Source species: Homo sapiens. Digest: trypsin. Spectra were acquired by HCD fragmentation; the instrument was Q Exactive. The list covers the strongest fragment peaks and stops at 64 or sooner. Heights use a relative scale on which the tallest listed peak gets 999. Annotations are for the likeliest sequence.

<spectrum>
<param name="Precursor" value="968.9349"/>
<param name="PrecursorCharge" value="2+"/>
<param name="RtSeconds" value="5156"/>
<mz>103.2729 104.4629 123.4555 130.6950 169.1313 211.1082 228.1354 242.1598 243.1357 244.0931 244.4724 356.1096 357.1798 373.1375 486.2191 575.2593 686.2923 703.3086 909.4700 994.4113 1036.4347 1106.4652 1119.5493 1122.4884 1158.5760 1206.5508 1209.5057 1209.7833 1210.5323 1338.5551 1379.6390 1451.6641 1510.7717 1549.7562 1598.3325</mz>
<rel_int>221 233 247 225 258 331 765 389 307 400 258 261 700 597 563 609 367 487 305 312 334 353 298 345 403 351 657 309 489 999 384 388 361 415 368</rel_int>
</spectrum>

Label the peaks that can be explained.
242.1598,y2+
575.2593,y5+
703.3086,y6+
1122.4884,y9+
1209.5057,y10+
1338.5551,y11+
1451.6641,y12+
228.1354,b2+
357.1798,b3+
486.2191,b4+
686.2923,y6-NH3+
211.1082,b2-NH3+
243.1357,internal-EL
244.0931,internal-NE
373.1375,internal-NEE

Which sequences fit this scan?
INEELESQYQQSMDSK(+8.01)
Certainty: 90%

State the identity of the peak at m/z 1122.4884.
That's y9+ at m/z 1122.4884, in other words the last 9 residues (QYQQSMDSK), charge 1+.